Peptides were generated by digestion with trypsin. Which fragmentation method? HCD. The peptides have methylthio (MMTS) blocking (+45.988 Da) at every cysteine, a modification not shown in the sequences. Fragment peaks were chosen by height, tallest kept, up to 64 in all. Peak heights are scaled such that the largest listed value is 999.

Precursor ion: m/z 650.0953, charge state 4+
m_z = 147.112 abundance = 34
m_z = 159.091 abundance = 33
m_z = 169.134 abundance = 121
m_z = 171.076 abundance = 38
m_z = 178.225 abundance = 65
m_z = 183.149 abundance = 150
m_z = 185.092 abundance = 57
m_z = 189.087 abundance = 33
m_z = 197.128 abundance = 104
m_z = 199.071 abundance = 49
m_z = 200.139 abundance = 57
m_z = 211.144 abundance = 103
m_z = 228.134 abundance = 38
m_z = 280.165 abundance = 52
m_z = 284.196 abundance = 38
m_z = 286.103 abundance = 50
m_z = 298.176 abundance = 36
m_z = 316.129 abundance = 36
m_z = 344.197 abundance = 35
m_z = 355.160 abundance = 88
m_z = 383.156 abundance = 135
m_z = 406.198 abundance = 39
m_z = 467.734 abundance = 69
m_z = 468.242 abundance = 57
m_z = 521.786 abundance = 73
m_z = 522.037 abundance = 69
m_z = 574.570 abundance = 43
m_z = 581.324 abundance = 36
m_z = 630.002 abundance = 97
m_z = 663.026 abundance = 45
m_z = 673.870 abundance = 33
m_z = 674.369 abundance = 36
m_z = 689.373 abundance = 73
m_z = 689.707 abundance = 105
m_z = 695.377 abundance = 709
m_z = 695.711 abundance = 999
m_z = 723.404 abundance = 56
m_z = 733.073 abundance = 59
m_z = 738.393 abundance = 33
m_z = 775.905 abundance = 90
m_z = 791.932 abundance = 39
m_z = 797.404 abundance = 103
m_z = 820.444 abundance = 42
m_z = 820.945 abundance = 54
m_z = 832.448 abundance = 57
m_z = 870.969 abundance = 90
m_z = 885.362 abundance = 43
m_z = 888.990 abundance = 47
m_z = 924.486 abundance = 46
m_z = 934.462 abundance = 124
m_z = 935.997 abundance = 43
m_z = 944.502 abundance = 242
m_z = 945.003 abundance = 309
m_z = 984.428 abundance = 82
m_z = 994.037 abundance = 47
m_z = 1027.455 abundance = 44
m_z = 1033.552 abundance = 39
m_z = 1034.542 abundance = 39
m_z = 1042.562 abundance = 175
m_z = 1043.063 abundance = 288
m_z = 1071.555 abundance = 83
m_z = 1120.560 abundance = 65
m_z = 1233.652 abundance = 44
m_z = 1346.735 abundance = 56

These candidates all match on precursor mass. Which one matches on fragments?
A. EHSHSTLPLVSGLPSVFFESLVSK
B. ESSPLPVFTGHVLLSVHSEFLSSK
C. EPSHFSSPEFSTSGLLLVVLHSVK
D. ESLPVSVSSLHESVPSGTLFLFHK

Option B. Series b and y, matched ions: 1 for A, 21 for B, 1 for C and 1 for D.

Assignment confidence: 0.99
Fragment ions: 147.112 y1; 581.324 y5; 797.404 y7; 934.462 y8; 467.734 y8(2+); 1120.560 y10; 1233.652 y11; 1346.735 y12; 673.870 y12(2+); 723.404 y13(2+); 791.932 y14(2+); 820.444 y15(2+); 870.969 y16(2+); 994.037 y18(2+); 663.026 y18(3+); 1042.562 y19(2+); 695.377 y19(3+); 733.073 y20(3+); 832.448 b16(2+); 944.502 b18(2+); 630.002 b18(3+); 935.997 y17-NH3(2+); 1033.552 y19-H2O(2+); 199.071 b2-H2O; 286.103 b3-H2O; 383.156 b4-H2O; 189.087 a2; 169.134 internal PV-CO; 183.149 internal PL-CO; 185.092 internal SP; 197.128 internal PV; 211.144 internal PL; 280.165 internal SPL-H2O; 298.176 internal SPL; 344.197 internal PVF; 674.369 y12(2+)+i; 695.711 y19(3+)+i; 820.945 y15(2+)+i; 945.003 b18(2+)+i; 1043.063 y19(2+)+i